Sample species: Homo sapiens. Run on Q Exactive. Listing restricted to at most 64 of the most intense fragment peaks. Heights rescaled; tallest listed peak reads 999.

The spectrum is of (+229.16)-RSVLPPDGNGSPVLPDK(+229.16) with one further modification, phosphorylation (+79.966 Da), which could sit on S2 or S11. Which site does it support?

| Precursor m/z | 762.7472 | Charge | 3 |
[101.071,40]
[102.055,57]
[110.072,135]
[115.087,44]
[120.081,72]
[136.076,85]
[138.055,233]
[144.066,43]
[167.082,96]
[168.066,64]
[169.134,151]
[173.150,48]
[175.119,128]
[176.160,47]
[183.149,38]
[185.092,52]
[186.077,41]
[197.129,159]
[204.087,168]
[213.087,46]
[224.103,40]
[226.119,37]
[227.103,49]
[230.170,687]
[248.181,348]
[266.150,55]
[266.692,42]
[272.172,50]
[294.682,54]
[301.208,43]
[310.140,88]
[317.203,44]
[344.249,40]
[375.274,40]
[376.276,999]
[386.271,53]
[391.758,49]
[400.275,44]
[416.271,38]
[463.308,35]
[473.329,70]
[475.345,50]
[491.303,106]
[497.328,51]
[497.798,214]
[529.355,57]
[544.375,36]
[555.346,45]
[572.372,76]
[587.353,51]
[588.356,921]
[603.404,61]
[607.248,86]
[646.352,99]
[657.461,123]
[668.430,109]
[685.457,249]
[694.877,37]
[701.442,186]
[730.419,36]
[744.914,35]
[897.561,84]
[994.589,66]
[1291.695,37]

The evidence from b7^2 at 497.798, b3 at 572.372 and b4 at 685.457 fits S11 and not S2. S11 is the modified position, so the peptide reads (+229.16)-RSVLPPDGNGS(+79.97)PVLPDK(+229.16).

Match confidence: 99%
Peaks accounted for: y1 = 376.276; y2 = 491.303; y3 = 588.356; y3^2 = 294.682; y4 = 701.442; y6 = 897.561; b1 = 386.271; b3 = 572.372; b4 = 685.457; b5^2 = 391.758; b7 = 994.589; b7^2 = 497.798; b3-NH3 = 555.346; b4-NH3 = 668.430; b11-H3PO4 = 1291.695; b11-H3PO4^2 = 646.352; b12-H3PO4^2 = 694.877; a3 = 544.375; a4 = 657.461; internal PV-CO = 169.134; internal PD-CO = 185.092; internal PV = 197.129; internal PD = 213.087; internal PPD = 310.140; tag ion = 230.170